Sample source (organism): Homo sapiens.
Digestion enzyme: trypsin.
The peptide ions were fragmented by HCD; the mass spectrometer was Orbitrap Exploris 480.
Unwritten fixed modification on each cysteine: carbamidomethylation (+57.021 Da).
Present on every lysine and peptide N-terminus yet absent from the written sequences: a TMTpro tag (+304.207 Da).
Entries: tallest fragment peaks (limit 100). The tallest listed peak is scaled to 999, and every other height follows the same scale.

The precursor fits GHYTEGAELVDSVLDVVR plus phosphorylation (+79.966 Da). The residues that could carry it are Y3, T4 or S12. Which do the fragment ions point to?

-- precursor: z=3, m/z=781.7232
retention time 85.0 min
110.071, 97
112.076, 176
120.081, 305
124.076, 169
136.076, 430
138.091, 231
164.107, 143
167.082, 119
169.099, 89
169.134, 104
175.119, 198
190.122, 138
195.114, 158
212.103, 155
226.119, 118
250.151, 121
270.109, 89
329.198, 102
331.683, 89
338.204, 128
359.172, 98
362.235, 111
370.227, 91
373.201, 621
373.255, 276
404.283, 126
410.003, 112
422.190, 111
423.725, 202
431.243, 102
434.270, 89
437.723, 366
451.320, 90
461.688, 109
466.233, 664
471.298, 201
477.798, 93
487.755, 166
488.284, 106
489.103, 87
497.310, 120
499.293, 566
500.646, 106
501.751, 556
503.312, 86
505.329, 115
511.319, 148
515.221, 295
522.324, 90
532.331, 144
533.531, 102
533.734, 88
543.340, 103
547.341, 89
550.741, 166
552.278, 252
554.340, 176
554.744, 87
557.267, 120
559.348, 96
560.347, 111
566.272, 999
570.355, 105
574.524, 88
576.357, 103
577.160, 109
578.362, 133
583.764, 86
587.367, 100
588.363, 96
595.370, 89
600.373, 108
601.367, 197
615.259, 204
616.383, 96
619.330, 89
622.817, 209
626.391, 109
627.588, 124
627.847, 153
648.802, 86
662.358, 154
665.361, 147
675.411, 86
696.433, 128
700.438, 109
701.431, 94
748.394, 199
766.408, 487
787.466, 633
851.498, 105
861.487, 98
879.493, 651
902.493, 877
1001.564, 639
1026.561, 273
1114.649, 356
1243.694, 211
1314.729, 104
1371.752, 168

The peptide is GHYT(ph)EGAELVDSVLDVVR; the site is T4. What is seen for b3^2 at 331.683 and b3 at 662.358 fits T4 and does not fit Y3. Looking at y7 at 787.466, y8 at 902.493 and y9 at 1001.564, the match is with T4, not with S12.

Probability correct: 99%
Fragment ions: 175.12 y1, 373.26 y3, 488.28 y4, 601.37 y5, 700.44 y6, 787.47 y7, 902.49 y8, 1001.56 y9, 1114.65 y10, 1243.69 y11, 1314.73 y12, 1371.75 y13, 362.24 b1, 499.29 b2, 250.15 b2^2, 662.36 b3, 331.68 b3^2, 422.19 b4^2, 515.22 b6^2, 550.74 b7^2, 615.26 b8^2, 373.20 b4-H3PO4^2, 437.72 b5-H3PO4^2, 466.23 b6-H3PO4^2, 501.75 b7-H3PO4^2, 566.27 b8-H3PO4^2, 622.82 b9-H3PO4^2, 471.30 a2, 110.07 H immonium, 136.08 Y immonium